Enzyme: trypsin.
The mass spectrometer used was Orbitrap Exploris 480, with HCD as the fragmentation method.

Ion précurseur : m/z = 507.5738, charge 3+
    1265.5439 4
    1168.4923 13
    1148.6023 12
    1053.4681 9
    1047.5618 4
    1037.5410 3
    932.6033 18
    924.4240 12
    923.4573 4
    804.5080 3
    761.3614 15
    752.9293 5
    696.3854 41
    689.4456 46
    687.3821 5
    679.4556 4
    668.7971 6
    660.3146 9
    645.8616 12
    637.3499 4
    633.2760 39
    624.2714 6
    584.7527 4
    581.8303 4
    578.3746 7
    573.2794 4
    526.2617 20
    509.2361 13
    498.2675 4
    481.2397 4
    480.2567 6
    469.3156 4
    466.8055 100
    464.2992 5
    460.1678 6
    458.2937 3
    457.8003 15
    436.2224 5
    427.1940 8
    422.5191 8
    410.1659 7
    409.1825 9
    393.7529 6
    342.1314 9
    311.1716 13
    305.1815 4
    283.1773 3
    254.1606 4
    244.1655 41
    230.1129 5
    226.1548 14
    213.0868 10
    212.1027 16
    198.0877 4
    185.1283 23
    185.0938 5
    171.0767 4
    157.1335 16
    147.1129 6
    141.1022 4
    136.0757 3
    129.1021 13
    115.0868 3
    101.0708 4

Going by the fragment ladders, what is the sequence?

Charge 3+ and m/z 507.5738 put the neutral mass of the precursor at 1519.700 Da.

The y ions, taken from the C-terminus, build up from water plus a proton (19.018):
y1 147.1129: +128.0951 = K
y3 305.1815: +158.0686 = a gap consistent with A + S, or G + T
y4 436.2224: +131.0409 = M
y5 573.2794: +137.0570 = H
y6 660.3146: +87.0352 = S
y7 761.3614: +101.0468 = T
y8 924.4240: +163.0626 = Y
y9 1053.4681: +129.0441 = E
y10 1168.4923: +115.0242 = D
y11 1265.5439: +97.0516 = P
Last y ion to MH+: 255.16 = a gap consistent with R + V

These singly charged ions give only part of the sequence: {255.16}PDEYTSHM{158.0686}K.

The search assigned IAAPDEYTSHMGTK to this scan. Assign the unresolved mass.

- IAA: calculated 255.158, observed 255.16
- GT: calculated 158.069, observed 158.0686
Total: 1519.698 Da calculated, 1519.700 Da from the precursor.

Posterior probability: 0.99
Identified fragments: y1-H2O 129.1021, immonium Y 136.0757, y1 147.1129, a2 157.1335, b2 185.1283, y3 305.1815, int(PDE) 342.1314, y11(3+) 422.5191, y4 436.2224, y5 573.2794, y10(2+) 584.7527, y11-H2O(2+) 624.2714, y11(2+) 633.2760, y6 660.3146, y12(2+) 668.7971, y7 761.3614, y8 924.4240, y9 1053.4681, y10 1168.4923, y11 1265.5439
Likely co-fragmented peptide: QSPNVLTQDDPRPLPKPK, charge 4, m/z 508.28; its peaks: y2 244.1655, b4 427.1940, y4 469.3156, b5 526.2617, y8 932.6033